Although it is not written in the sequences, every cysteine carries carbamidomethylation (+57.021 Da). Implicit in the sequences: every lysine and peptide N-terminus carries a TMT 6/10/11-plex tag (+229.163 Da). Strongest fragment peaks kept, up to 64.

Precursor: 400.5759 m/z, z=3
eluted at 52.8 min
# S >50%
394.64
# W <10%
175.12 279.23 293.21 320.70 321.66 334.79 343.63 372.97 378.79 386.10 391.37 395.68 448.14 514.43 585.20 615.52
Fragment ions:
mz,ion
514.43,y4
615.52,y5 +T
293.21,b3^2 +SMH
343.63,b4^2 +T
394.64,precursor-H2O^3
Suggested sequence: SMHTLLLR (almost certain)
Mods: only the fixed ones
Theoretical neutral mass: 1198.7059 Da
Explained intensity: 85%
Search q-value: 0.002
Protein: Myeloperoxidase (MPO, P05164)
Species: Homo sapiens

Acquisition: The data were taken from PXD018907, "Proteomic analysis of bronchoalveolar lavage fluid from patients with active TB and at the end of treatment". Organism of origin: Homo sapiens. Sample details: material: bronchoalveolar lavage fluid supernatant; mixed groups: active TB pretreatment and end of treatment in one TMT set; extract: albumin and IgG depleted, C18 StageTip fractionated peptides; fraction: fraction 8. The enzyme used for digestion was trypsin. The mass spectrometer used was Orbitrap Fusion Lumos, with CID as the fragmentation method. Fragment masses are of low resolution, good to about 0.5 m/z.